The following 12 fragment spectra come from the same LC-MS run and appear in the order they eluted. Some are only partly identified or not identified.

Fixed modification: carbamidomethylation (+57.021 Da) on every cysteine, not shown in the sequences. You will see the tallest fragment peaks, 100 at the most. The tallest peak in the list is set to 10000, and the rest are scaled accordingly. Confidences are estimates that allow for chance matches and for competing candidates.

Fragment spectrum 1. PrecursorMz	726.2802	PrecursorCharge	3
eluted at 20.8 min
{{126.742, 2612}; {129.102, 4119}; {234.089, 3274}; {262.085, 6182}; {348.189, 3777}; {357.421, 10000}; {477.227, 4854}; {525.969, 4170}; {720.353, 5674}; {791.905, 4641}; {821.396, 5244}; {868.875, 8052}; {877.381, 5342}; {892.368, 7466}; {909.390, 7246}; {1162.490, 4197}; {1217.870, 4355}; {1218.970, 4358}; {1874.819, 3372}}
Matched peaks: y4 at 348.189; y5 at 477.227; y8 at 720.353; y9 at 821.396; b2 at 262.085; y1-H2O at 129.102; y19-H3PO4(2+) at 909.390; a2 at 234.089
Proposed peptide: TCSS(+79.97)M(+15.99)TSHGSSHTSGVESGGK
ID confidence: unlikely, 20%
Other candidates: TCSSM(+15.99)TS(+79.97)HGSSHTSGVESGGK (unlikely, 15%); TCSSM(+15.99)TSHGS(+79.97)SHTSGVESGGK (unlikely, 15%); TCS(+79.97)SM(+15.99)TSHGSSHTSGVESGGK (unlikely, 15%)

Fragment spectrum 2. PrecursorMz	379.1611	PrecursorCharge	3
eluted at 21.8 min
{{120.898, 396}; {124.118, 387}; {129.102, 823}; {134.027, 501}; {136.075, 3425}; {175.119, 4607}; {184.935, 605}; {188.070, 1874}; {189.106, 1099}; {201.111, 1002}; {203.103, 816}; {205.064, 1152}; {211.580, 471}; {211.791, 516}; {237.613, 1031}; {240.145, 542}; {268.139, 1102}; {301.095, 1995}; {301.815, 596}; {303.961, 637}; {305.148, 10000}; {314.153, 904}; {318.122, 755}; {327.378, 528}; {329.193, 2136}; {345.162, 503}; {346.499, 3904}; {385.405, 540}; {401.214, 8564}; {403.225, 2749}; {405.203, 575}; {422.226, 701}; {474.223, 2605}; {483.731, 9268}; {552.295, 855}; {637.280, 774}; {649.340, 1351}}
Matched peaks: y1 at 175.119; y3 at 401.214; y3(2+) at 201.111; b2 at 268.139; b3 at 405.203; b3(2+) at 203.103; b4-H3PO4 at 474.223; b4-H3PO4(2+) at 237.613; b5-H3PO4 at 637.280; a2 at 240.145; precursor-H3PO4(3+) at 346.499; Y immonium at 136.075
Proposed peptide: (-17.03)-QRHS(+79.97)YPER
ID confidence: probable, 95%
Modified residues: cyclisation to pyroglutamate on the N-terminus and phosphorylation on S4; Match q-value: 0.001; Source protein: GTPase-activating protein and VPS9 domain-containing protein 1 (GAPVD1, Q14C86); Location: 889-896

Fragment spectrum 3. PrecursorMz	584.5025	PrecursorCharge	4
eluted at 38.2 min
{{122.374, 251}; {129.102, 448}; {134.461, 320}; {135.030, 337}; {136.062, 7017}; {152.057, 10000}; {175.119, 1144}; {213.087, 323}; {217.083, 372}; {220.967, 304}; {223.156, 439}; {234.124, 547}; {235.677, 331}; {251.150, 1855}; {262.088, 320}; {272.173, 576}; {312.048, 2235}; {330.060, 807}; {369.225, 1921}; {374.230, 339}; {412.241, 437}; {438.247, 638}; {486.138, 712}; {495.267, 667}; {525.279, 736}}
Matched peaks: y1 at 175.119; y2 at 272.173; y3 at 369.225; b2 at 251.150; y4-H3PO4 at 438.247; y5-H3PO4 at 525.279; a2 at 223.156
Proposed peptide: LHDFLAHSSEESEETSS(+79.97)PPR
ID confidence: probable, 85%
Modified residues: phosphorylation on S17; Source protein: Transcriptional regulator ATRX (ATRX, P46100); Location: 18-37

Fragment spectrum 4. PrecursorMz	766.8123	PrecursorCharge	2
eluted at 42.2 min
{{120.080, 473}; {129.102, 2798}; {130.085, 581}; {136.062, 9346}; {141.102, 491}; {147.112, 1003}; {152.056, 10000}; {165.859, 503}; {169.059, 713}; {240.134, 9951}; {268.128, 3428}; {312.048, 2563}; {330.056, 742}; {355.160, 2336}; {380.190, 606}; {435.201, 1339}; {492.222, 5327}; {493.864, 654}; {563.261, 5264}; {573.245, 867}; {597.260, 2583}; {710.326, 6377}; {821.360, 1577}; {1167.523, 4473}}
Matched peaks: y1 at 147.112; y4 at 435.201; y5 at 492.222; y6 at 563.261; y7 at 710.326; y11 at 1167.523; y1-H2O at 129.102; y1-NH3 at 130.085; y8-NH3 at 821.360; b2-H3PO4 at 169.059; b3-H3PO4 at 268.128; b4-H3PO4 at 355.160; b6-H3PO4 at 597.260; F immonium at 120.080
Proposed peptide: (+42.01)-GS(+79.97)VSNQQFAGGCAK
ID confidence: probable, 95%
Modified residues: acetylation on the N-terminus and phosphorylation on S2; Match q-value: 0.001; Source protein: Protein lin-28 homolog A (LIN28A, Q9H9Z2); Location: 2-15

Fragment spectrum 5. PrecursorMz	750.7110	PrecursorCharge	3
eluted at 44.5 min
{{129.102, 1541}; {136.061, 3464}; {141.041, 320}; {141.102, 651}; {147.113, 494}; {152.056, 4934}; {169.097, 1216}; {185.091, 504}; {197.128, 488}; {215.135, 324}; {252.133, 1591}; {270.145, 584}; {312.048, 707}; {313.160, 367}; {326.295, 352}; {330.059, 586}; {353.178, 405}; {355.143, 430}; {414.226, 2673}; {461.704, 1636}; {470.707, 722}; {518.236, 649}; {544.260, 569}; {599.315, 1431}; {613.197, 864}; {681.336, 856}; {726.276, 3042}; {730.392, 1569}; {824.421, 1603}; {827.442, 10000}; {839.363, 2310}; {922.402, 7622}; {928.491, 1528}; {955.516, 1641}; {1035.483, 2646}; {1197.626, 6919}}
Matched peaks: y1 at 147.113; y6 at 730.392; y7 at 827.442; y7(2+) at 414.226; y8 at 928.491; y11 at 1197.626; y11(2+) at 599.315; b5 at 613.197; b6 at 726.276; b7 at 839.363; b8(2+) at 470.707; y1-H2O at 129.102; b3-H3PO4 at 313.160; b8-H2O at 922.402; b8-H2O(2+) at 461.704; b9-H3PO4 at 955.516; b9-H2O at 1035.483; internal PA-CO at 141.102; internal PA at 169.097; internal PAT-H2O at 252.133; internal PAT at 270.145; internal PPC at 355.143; internal PPCPTK at 681.336
Proposed peptide: RSS(+79.97)SDLITLPATTPPCPTKK
ID confidence: unlikely, 35%
Other candidates: RS(+79.97)SSDLITLPATTPPCPTKK (unlikely, 35%); RSSS(+79.97)DLITLPATTPPCPTKK (unlikely, 25%)
Source protein: SH3 and PX domain-containing protein 2A (SH3PXD2A, Q5TCZ1); Location: 817-836

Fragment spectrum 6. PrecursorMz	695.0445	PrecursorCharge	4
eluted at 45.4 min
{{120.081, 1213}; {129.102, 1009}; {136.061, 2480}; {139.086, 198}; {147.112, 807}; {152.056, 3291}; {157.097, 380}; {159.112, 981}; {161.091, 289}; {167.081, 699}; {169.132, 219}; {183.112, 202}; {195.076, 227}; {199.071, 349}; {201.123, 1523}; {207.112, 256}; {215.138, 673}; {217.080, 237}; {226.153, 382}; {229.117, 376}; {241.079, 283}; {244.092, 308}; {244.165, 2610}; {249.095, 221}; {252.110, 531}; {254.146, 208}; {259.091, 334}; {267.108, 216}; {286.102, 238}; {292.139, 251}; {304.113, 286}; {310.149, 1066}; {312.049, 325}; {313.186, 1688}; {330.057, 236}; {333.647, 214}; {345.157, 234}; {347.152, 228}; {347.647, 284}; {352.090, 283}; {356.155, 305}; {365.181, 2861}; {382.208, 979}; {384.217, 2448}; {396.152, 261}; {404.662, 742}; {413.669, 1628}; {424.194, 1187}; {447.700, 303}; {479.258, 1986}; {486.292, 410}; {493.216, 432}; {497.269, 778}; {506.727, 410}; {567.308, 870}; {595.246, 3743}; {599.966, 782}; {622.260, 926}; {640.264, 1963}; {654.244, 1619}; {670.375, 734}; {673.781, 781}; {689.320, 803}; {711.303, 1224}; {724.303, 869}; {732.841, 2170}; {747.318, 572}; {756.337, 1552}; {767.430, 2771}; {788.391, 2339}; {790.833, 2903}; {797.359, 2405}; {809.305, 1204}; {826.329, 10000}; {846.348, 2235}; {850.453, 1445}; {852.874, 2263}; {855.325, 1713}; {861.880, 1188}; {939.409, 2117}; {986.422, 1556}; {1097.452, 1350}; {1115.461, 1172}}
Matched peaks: y1 at 147.112; y2 at 244.165; y5 at 595.246; y11(2+) at 673.781; y12(2+) at 747.318; y13(2+) at 790.833; b3 at 310.149; b4 at 424.194; b6 at 640.264; b7 at 711.303; b7(2+) at 356.155; b8 at 826.329; b8(2+) at 413.669; b9 at 939.409; y1-H2O at 129.102; y2-H2O at 226.153; y3-H3PO4 at 313.186; y3-H3PO4(2+) at 157.097; y5-H3PO4 at 497.269; y14-H2O(2+) at 846.348; b3-H2O at 292.139; b5-H2O at 493.216; b6-H2O at 622.260; b7-H2O(2+) at 347.152; b8-NH3 at 809.305; b8-H2O(2+) at 404.662; internal SE-H2O at 199.071; internal DL-CO at 201.123; internal SE at 217.080; internal DL at 229.117; internal EE-H2O at 241.079; internal NE at 244.092; internal EH-H2O at 249.095; internal HN at 252.110; internal EE at 259.091; internal EH at 267.108; internal PSS(+79.97) at 352.090; internal EHE at 396.152; F immonium at 120.081
Proposed peptide: TAHNSEADLEESFNEHELEPSS(+79.97)PK
ID confidence: confident, 98%
Modified residues: phosphorylation on S22; Source protein: PHD finger protein 6 (PHF6, Q8IWS0); Location: 134-157

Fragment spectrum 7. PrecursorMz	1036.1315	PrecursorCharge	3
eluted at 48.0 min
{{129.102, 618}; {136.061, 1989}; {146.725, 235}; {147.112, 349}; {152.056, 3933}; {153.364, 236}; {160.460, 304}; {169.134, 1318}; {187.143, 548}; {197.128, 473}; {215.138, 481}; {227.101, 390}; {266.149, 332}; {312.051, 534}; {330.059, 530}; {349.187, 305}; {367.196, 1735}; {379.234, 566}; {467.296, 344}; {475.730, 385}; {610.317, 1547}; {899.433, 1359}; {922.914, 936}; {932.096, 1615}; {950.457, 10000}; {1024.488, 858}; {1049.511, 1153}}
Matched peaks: y1 at 147.112; y3 at 367.196; y5 at 610.317; y8 at 950.457; y8(2+) at 475.730; y18(2+) at 1024.488; b2 at 215.138; y1-H2O at 129.102; y3-H2O at 349.187; b2-H2O at 197.128; a2 at 187.143; internal PIKGA at 467.296
Proposed peptide: LTPVS(+79.97)LSNS(+79.97)PIKGADCQEVPQDKDGYK
ID confidence: unlikely, 30%
Other candidates: LTPVSLS(+79.97)NS(+79.97)PIKGADCQEVPQDKDGYK (unlikely, 25%); LT(+79.97)PVSLSNS(+79.97)PIKGADCQEVPQDKDGYK (unlikely, 15%); LTPVS(+79.97)LS(+79.97)NSPIKGADCQEVPQDKDGYK (unlikely, 5%)

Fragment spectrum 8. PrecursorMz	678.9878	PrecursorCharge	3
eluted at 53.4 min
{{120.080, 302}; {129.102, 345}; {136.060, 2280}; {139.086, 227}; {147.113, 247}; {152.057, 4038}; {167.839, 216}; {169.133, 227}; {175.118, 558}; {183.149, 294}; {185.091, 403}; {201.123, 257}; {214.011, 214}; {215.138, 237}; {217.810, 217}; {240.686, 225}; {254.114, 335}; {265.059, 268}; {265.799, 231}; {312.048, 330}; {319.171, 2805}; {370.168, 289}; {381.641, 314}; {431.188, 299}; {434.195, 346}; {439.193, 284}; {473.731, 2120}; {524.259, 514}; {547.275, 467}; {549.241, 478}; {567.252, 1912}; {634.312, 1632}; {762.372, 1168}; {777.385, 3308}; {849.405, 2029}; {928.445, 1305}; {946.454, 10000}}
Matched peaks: y1 at 175.118; y3 at 319.171; y4 at 434.195; y5 at 547.275; y6 at 634.312; y7 at 762.372; y8 at 849.405; y9 at 946.454; y9(2+) at 473.731; y10(2+) at 524.259; b2 at 185.091; y9-H2O at 928.445; b3-H3PO4 at 254.114; b6-H3PO4 at 439.193; b8-H3PO4 at 567.252; b10-H3PO4 at 777.385; internal SL at 201.123; internal LT at 215.138; internal PS(+79.97) at 265.059
Proposed peptide: SPS(+79.97)GGAAGPLLTPSQSLDGSR
ID confidence: possible, 60%
Other candidates: S(+79.97)PSGGAAGPLLTPSQSLDGSR (possible, 40%)
Source protein: BTB/POZ domain-containing protein KCTD12 (KCTD12, Q96CX2); Location: 185-205

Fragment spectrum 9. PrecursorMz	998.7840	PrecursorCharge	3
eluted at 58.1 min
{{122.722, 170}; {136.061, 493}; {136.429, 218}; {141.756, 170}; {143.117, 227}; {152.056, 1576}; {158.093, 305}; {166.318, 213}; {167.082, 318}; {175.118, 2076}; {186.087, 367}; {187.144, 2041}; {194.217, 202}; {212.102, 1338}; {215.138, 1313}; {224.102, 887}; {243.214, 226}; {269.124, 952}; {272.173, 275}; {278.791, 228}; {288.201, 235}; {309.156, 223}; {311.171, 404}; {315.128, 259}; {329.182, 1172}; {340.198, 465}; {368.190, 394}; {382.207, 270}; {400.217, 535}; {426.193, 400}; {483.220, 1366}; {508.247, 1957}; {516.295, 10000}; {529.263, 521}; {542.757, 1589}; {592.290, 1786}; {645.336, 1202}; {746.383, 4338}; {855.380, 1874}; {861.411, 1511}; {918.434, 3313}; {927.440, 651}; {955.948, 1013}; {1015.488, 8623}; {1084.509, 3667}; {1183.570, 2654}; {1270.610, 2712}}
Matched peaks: y1 at 175.118; y2 at 288.201; y4 at 516.295; y5 at 645.336; y6 at 746.383; y7 at 861.411; y8 at 918.434; y9 at 1015.488; y9(2+) at 508.247; b2 at 215.138; b3 at 329.182; b4 at 400.217; b5 at 529.263; y1-NH3 at 158.093; y10-H3PO4 at 1084.509; y10-H3PO4(2+) at 542.757; y11-H3PO4 at 1183.570; y11-H3PO4(2+) at 592.290; y12-H3PO4 at 1270.610; y18-H3PO4(2+) at 927.440; y19-H3PO4(2+) at 955.948; b3-H2O at 311.171; b4-H2O at 382.207; b9-H2O at 855.380; a2 at 187.144; internal NA at 186.087; internal PN at 212.102; internal GPN at 269.124; internal NAE at 315.128; internal GPNV at 368.190; internal PNVDG at 483.220
Proposed peptide: TLNAEGTDALGPNVDGTSVS(+79.97)PGDTEPMIR
ID confidence: confident, 99%
Modified residues: phosphorylation on S20; Source protein: Cytospin-B (SPECC1, Q5M775); Location: 199-227

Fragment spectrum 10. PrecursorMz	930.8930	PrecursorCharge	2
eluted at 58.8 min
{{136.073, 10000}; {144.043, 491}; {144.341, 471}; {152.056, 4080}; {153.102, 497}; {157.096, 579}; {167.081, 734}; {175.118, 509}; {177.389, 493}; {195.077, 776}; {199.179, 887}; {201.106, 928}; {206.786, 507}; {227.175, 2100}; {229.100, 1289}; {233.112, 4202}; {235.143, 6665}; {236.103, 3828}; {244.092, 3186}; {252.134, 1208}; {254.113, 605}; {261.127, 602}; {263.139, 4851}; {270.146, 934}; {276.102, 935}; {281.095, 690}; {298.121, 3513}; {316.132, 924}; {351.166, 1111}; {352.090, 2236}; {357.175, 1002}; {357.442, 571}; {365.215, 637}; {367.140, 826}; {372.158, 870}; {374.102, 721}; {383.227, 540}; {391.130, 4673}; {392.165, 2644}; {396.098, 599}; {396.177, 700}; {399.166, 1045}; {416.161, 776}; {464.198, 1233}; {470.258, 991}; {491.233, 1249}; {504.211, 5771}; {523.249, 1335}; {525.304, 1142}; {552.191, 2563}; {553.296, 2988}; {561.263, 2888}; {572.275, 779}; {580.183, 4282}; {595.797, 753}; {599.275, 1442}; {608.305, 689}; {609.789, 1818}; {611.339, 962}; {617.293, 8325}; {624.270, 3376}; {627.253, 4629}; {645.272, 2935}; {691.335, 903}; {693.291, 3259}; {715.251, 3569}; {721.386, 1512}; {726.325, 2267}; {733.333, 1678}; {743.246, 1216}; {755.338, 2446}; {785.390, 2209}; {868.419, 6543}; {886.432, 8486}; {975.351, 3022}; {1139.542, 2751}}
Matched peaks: y2 at 233.112; y3 at 396.177; y5 at 624.270; y8 at 975.351; b2 at 227.175; b4 at 470.258; b5 at 617.293; b7 at 785.390; b8 at 886.432; y6-H3PO4 at 693.291; b5-CH4SO at 553.296; b5-H2O at 599.275; b7-CH4SO at 721.386; b8-H2O at 868.419; b11-H3PO4 at 1139.542; a2 at 199.179; internal PAT-H2O at 252.134; internal PAT at 270.146; internal M(+15.99)PA at 316.132; internal PSS(+79.97) at 352.090; internal LDQ at 357.175; internal DQM(+15.99) at 391.130; internal PMY at 392.165; internal S(+79.97)PM at 396.098; internal PMYV at 491.233; internal LDQM(+15.99) at 504.211; internal PSS(+79.97)PM at 580.183; internal PSS(+79.97)PMY at 743.246
Proposed peptide: ILDQM(+15.99)PATPSS(+79.97)PMYVD
ID confidence: probable, 90%
Other candidates: ILDQM(+15.99)PATPS(+79.97)SPMYVD (unlikely, 10%)
Modified residues: oxidation on M5 and phosphorylation on S11; Source protein: Dual specificity mitogen-activated protein kinase kinase 4 (MAP2K4, P45985); Location: 384-399

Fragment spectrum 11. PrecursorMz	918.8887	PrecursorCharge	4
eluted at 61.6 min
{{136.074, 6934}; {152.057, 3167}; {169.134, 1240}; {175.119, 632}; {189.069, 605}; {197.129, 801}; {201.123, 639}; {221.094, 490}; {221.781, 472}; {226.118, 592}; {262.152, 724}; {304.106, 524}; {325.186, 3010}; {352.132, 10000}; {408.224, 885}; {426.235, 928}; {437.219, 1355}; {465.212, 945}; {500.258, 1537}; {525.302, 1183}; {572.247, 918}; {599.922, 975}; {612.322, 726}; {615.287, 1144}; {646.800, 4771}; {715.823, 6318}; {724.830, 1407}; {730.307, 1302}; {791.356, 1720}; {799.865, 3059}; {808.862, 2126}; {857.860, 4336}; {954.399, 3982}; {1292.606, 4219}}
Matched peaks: y1 at 175.119; y2 at 262.152; y4 at 500.258; y5 at 615.287; y6 at 730.307; y8 at 954.399; y11 at 1292.606; y11(2+) at 646.800; y15(2+) at 857.860; y15(3+) at 572.247; b2 at 189.069; b3 at 352.132; b4 at 465.212; y13-H3PO4(2+) at 724.830; y15-H3PO4(2+) at 808.862; a4 at 437.219; internal PV-CO at 169.134; internal PV at 197.129; internal TV at 201.123; internal PQ at 226.118; internal PVQ at 325.186; internal PVQT at 426.235; internal PVQTV at 525.302; Y immonium at 136.074
Proposed peptide: MGYLPVQTVLEGDNMET(+79.97)PASS(+79.97)PQLSHDDTHSR
ID confidence: possible, 50%
Other candidates: MGYLPVQT(+79.97)VLEGDNMETPASS(+79.97)PQLSHDDTHSR (unlikely, 30%); MGYLPVQTVLEGDNMET(+79.97)PAS(+79.97)SPQLSHDDTHSR (unlikely, 5%)
Source protein: Isoform 9 of Dystrophin (DMD, P11532-15); Location: 932-963

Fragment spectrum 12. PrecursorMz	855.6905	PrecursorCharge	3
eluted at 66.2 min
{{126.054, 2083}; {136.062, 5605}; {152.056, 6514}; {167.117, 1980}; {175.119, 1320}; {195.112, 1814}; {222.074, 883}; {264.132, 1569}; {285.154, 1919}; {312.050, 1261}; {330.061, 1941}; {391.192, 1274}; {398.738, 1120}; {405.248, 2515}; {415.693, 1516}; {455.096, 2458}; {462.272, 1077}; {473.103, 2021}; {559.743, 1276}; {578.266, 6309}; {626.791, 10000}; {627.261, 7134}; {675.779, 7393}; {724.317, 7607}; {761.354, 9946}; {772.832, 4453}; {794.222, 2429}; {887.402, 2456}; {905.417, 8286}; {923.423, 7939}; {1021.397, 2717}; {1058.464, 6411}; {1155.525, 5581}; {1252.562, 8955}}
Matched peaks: y1 at 175.119; y3 at 391.192; y6 at 761.354; y11(2+) at 675.779; y13(2+) at 772.832; b10 at 1021.397; y7-H3PO4(2+) at 415.693; y9-H3PO4 at 1058.464; y10-H3PO4 at 1155.525; y10-H3PO4(2+) at 578.266; y11-H3PO4(2+) at 626.791; b10-H3PO4 at 923.423; internal PP-CO at 167.117; internal PP at 195.112; internal PPPL at 405.248
Proposed peptide: GSSMS(+79.97)SPPPLPPPPPMS(+79.97)PSWSER
ID confidence: unlikely, 30%
Other candidates: GSS(+79.97)MSSPPPLPPPPPMS(+79.97)PSWSER (unlikely, 20%); GS(+79.97)SMSSPPPLPPPPPMS(+79.97)PSWSER (unlikely, 20%); GSSMSS(+79.97)PPPLPPPPPMS(+79.97)PSWSER (unlikely, 15%)
Source protein: Isoform 2 of Synaptopodin (SYNPO, Q8N3V7-2); Location: 713-735

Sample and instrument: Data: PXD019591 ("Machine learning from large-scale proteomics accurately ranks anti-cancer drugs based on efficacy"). The analysed material came from Homo sapiens. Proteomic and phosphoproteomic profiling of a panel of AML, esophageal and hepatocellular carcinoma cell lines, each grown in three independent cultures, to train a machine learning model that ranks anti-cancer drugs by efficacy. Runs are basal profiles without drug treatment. The sample: material: cancer cell line. Digested with trypsin. Tandem mass spectra were obtained on Q Exactive Plus.